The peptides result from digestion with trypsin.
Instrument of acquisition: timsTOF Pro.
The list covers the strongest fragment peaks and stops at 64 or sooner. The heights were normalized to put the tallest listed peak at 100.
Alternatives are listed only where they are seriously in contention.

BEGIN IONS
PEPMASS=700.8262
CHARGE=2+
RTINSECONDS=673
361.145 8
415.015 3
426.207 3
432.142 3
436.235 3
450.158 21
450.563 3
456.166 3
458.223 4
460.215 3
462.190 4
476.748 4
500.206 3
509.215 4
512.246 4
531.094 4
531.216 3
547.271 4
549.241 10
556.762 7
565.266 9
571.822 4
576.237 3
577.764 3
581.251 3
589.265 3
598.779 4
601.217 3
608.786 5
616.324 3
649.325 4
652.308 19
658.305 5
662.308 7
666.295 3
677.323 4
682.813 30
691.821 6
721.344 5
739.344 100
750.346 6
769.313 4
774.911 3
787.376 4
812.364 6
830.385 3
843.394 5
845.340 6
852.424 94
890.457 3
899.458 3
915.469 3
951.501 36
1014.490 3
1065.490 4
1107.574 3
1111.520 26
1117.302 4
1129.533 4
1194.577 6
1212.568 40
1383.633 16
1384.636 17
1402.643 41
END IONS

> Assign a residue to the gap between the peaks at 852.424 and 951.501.
A difference of 99.077 is observed; it matches valine (V), residue mass 99.068.

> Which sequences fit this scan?
STTC(+57.02)VISSESTTK - very strong, 99%

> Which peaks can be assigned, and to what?
436.235 (y(4)), 450.158 (b(4)), 460.215 (int(C(+57.02)VIS)), 531.216 (b(5)-H2O), 547.271 (y(5)-H2O), 549.241 (b(5)), 652.308 (y(6)), 662.308 (b(6)), 691.821 (parent-H2O++), 721.344 (y(7)-H2O), 739.344 (y(7)), 852.424 (y(8)), 951.501 (y(9)), 1111.520 (y(10)), 1194.577 (y(11)-H2O), 1212.568 (y(11))

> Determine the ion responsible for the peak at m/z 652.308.
The annotation at m/z 652.308 is y(6), which stands for the last 6 residues (SESTTK), charge 1+.